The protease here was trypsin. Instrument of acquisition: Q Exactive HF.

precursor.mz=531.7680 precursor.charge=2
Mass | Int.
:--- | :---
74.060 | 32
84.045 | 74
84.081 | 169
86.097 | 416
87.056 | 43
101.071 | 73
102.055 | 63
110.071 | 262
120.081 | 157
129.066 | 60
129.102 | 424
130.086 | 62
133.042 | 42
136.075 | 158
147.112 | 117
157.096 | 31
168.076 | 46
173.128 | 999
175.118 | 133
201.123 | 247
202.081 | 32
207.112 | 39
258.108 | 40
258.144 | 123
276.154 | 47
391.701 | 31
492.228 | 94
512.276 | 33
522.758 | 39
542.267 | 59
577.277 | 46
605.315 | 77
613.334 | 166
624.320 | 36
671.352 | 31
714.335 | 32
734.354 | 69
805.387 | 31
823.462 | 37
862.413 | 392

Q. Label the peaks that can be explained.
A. imm(E-H2O) at 84.045, imm(K-NH3) at 84.081, imm(L/I) at 86.097, int(GA-CO) at 101.071, imm(E) at 102.055, int(GA) at 129.066, y1-H2O at 129.102, y1-NH3 at 130.086, y1 at 147.112, a2 at 173.128, b2 at 201.123, int(GAE) at 258.108, b3 at 258.144, y2 at 276.154, y4 at 492.228, parent-H2O 2+ at 522.758, y5 at 605.315, y6 at 734.354, y7 at 805.387, y8 at 862.413

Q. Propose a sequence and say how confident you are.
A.
1. SLGAEISEEK (secure, 99%)

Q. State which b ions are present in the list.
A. b2 and b3.

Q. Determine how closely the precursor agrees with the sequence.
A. That is an error of -2.5 ppm, since the calculated m/z is 531.7693.

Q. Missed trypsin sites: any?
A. No site was missed.

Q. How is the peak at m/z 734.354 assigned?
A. m/z 734.354 is assigned as y6, that is, the last 6 residues (EISEEK), charge 1+.